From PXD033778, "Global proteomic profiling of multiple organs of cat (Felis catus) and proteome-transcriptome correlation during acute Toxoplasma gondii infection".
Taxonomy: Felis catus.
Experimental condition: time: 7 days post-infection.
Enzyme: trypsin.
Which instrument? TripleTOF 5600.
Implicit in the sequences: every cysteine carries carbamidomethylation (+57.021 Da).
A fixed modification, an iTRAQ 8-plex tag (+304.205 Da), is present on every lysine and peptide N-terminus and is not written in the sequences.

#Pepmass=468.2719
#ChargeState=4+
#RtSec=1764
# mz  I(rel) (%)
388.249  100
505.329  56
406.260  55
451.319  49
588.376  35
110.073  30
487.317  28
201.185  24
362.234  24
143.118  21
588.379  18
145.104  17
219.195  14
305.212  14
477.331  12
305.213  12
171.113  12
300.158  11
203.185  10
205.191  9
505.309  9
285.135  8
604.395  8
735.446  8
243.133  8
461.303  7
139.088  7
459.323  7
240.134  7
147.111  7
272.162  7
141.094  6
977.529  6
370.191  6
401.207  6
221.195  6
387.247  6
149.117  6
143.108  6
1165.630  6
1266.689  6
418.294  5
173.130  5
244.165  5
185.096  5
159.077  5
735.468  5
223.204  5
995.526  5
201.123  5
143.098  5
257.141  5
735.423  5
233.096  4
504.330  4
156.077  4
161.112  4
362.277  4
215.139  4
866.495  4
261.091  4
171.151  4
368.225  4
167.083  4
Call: TVVTGIEMFHK
Probability: 0.99
Calculated monoisotopic mass: 1869.0644 Da; Mass error: -3.1 ppm; Share of listed intensity explained: 43%; Cleavages seen: 9 of 10; Organism: Felis catus; Precursor neutral mass: 1869.058 Da; Order taken from the database: G5-I6
Interpreted peaks: 110.07: imm. H, 272.16: int(TGI), 300.16: int(GIE), 305.21: intact tag, 368.23: y3^2+, 406.26: b1, 451.32: y1, 477.33: a2, 487.32: b2-18, 505.33: b2, 588.38: y2, 604.40: b3, 735.45: y3, 866.50: y4, 977.53: y5-18, 995.53: y5, 1165.63: y7, 1266.69: y8